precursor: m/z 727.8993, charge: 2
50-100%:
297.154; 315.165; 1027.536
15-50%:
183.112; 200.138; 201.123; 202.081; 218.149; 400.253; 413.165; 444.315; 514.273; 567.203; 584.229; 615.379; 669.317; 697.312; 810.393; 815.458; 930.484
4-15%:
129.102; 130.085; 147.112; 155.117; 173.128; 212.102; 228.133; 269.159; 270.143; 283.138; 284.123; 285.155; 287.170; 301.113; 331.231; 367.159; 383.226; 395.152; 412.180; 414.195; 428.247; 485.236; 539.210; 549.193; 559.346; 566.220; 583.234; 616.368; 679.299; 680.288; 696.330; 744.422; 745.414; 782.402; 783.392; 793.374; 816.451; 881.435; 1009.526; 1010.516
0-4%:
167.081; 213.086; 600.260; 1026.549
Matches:
1) LSNLPN[+0.9840]AEGNLIAK (prob. 80%)
2) LSNLPNAEGN[+0.9840]LIAK (prob. 20%)
The doubt is over which residue is modified.
Matched peaks, assuming the first:
| m/z | ion |
|---|---|
| 129.102 | y1-H2O+ |
| 130.085 | y1-NH3+ |
| 147.112 | y1+ |
| 173.128 | a2+ |
| 183.112 | b2-H2O+ |
| 200.138 | y2-H2O+ |
| 201.123 | b2+ |
| 202.081 | SN internal |
| 213.086 | PN[+0.9840] internal |
| 218.149 | y2+ |
| 228.133 | NL internal |
| 284.123 | PN[+0.9840]A internal |
| 285.155 | GNL internal |
| 287.170 | a3+ |
| 297.154 | b3-H2O+ |
| 301.113 | EGN internal |
| 315.165 | b3+ |
| 331.231 | y3+ |
| 400.253 | a4+ |
| 413.165 | PN[+0.9840]AE internal |
| 414.195 | EGNL internal |
| 428.247 | b4+ |
| 444.315 | y4+ |
| 514.273 | y10++ |
| 584.229 | PN[+0.9840]AEGN internal |
| 615.379 | y6+ |
| 744.422 | y7+ |
| 815.458 | y8+ |
| 930.484 | y9+ |
| 1009.526 | y10-H2O+ |
| 1010.516 | y10-NH3+ |
| 1027.536 | y10+ |

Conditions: The analysed material came from Arabidopsis thaliana. enzyme=trypsin. How were the spectra acquired? On Q Exactive HF, using HCD.